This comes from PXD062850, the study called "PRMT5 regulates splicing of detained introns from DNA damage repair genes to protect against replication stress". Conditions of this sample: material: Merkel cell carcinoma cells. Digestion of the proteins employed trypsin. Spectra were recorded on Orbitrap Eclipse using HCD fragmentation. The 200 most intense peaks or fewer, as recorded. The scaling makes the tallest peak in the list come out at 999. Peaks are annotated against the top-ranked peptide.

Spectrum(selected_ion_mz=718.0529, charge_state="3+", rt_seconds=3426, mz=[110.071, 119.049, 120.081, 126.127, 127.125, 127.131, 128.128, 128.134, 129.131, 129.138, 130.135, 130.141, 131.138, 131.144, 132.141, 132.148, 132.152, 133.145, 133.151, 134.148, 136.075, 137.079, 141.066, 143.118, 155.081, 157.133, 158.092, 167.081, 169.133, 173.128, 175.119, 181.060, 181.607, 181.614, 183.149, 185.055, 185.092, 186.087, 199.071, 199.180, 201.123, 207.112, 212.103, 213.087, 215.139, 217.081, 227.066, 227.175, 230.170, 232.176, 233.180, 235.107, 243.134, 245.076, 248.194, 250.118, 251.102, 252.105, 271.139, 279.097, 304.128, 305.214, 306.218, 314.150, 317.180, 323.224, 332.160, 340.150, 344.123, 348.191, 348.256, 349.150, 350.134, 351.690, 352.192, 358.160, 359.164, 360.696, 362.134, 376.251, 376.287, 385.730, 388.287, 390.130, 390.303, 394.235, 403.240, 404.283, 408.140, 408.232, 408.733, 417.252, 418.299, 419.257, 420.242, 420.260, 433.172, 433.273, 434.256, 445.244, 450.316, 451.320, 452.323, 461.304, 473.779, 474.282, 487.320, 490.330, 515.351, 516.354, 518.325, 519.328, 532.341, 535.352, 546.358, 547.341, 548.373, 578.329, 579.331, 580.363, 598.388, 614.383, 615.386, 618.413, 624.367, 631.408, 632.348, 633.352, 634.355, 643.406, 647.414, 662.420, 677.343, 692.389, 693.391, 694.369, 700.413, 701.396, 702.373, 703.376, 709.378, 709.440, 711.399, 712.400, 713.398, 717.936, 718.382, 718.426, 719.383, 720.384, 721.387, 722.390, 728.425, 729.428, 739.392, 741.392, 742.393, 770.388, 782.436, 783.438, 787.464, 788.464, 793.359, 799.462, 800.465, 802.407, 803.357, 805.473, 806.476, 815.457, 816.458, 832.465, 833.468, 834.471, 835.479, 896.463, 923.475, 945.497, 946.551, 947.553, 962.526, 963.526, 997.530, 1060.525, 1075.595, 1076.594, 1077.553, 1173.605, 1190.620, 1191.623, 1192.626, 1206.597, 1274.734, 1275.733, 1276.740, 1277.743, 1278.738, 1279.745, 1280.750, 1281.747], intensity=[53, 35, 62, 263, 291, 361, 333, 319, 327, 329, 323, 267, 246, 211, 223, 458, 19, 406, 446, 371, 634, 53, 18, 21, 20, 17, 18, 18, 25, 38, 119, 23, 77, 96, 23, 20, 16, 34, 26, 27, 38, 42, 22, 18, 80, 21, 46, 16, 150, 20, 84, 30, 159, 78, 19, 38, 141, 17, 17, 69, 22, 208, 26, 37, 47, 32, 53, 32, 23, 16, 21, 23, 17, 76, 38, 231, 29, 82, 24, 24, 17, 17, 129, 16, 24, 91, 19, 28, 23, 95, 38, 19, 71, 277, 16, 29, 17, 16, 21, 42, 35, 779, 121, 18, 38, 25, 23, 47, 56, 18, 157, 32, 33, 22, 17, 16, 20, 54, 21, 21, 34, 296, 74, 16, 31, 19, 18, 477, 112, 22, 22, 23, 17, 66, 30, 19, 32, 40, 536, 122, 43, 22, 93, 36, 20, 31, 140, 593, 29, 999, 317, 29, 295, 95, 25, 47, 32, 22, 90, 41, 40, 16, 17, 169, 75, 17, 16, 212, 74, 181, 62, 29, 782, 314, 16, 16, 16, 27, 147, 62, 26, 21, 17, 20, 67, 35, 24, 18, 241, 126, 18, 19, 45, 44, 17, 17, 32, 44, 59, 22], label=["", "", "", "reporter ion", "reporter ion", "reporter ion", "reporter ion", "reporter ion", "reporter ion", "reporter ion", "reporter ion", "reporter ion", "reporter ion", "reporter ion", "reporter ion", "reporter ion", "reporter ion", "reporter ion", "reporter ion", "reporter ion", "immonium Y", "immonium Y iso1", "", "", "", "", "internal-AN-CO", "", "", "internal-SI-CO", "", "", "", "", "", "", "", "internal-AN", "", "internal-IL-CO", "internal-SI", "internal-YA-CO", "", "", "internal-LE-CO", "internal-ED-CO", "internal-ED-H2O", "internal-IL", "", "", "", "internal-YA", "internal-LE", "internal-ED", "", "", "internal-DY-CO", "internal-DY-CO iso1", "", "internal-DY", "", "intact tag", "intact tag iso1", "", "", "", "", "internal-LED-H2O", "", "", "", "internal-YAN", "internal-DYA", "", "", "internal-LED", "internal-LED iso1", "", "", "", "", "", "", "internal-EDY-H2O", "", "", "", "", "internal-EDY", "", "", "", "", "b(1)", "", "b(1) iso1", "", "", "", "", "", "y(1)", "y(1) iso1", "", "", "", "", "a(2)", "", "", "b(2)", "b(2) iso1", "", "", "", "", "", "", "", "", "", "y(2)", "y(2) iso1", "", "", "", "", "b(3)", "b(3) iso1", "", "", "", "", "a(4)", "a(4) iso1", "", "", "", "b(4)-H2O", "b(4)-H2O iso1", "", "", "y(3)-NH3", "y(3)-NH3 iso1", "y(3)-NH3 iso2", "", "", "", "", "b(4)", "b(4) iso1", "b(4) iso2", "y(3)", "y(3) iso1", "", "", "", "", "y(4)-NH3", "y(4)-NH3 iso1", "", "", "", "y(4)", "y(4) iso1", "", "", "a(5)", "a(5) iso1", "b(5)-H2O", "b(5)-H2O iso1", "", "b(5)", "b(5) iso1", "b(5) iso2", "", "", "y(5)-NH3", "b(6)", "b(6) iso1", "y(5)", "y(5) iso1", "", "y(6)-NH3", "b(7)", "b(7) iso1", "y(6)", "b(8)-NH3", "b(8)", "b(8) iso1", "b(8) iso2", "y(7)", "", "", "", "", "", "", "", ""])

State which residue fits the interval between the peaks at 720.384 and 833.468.
The residue mass of leucine or isoleucine (L/I) is 113.084, which matches the gap of 113.084.

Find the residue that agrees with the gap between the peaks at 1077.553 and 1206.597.
The peaks are 129.044 apart, matching glutamate (E) with residue mass 129.043.

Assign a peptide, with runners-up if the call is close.
[TMTpro]-NVDSILEDYANYK[TMTpro]
Confidence: 99%